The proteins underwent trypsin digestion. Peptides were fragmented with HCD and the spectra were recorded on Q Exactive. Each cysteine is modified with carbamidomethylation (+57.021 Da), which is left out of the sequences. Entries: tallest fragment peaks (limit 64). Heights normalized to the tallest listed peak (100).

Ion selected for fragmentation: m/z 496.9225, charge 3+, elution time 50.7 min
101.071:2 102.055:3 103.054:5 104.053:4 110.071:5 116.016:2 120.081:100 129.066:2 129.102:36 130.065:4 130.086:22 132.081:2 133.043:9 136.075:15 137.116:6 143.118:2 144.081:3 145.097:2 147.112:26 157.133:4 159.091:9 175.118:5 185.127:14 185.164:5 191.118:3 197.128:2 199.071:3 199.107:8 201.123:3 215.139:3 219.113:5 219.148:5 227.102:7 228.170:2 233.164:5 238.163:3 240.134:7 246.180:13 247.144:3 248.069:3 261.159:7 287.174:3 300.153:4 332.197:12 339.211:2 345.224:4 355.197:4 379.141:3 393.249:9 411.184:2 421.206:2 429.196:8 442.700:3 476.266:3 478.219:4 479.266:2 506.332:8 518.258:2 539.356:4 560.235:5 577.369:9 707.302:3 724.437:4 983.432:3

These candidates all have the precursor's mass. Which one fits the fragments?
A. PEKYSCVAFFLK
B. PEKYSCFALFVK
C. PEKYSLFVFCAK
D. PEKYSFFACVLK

Answer: B (PEKYSCFALFVK). For the b and y ions, the match counts are 5 for A, 11 for B, 4 for C and 4 for D.

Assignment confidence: 0.99
Fragment assignments: 147.11 -> y(1) | 246.18 -> y(2) | 393.25 -> y(3) | 197.13 -> y(3)++ | 506.33 -> y(4) | 577.37 -> y(5) | 724.44 -> y(6) | 227.10 -> b(2) | 355.20 -> b(3) | 518.26 -> b(4) | 983.43 -> b(8) | 129.10 -> y(1)-H2O | 130.09 -> y(1)-NH3 | 228.17 -> y(2)-H2O | 199.11 -> a(2) | 157.13 -> int AL-CO | 185.13 -> int AL | 191.12 -> int FA-CO | 219.11 -> int FA | 219.15 -> int FV-CO | 233.16 -> int LF-CO | 247.14 -> int FV | 248.07 -> int SC | 261.16 -> int LF | 332.20 -> int FAL | 379.14 -> int CFA | 421.21 -> int EKY | 479.27 -> int FALF | 102.06 -> immonium E | 120.08 -> immonium F | 133.04 -> immonium C(cam) | 136.08 -> immonium Y